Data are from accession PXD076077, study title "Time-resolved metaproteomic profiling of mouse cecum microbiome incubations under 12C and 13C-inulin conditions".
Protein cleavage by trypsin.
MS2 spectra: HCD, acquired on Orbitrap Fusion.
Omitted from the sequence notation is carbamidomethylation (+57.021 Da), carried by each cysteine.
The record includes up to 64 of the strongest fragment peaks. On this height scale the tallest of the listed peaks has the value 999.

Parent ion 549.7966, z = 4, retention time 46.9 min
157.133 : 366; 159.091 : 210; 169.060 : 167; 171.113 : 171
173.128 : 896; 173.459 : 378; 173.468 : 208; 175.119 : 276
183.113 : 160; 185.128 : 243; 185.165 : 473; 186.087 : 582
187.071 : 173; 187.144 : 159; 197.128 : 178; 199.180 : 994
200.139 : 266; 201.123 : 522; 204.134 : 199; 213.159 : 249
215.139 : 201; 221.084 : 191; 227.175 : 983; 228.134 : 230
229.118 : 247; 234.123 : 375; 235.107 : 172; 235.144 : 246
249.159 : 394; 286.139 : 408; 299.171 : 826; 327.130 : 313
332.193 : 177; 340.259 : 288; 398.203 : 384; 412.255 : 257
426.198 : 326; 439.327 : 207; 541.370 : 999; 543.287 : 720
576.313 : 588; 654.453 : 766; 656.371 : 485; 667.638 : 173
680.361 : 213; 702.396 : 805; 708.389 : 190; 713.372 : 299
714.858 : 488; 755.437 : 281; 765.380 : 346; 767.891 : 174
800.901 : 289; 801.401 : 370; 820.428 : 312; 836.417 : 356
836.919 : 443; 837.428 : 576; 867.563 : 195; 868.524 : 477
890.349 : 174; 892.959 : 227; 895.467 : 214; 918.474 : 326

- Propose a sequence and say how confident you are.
  IGQILAATSEEELKHPFQGK (0.99)

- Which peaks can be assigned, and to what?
  299.171 (b3), 576.313 (y5), 714.858 (y12++), 836.919 (y15++ iso1), 801.401 (y14++ iso1), 836.417 (y15++), 765.380 (y13++), 713.372 (y6), 800.901 (y14++), 412.255 (b4), 892.959 (y16++), 204.134 (y2), 332.193 (y3), 171.113 (b2)

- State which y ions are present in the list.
  y2, y3, y5, y6, y12, y13, y14, y15 and y16.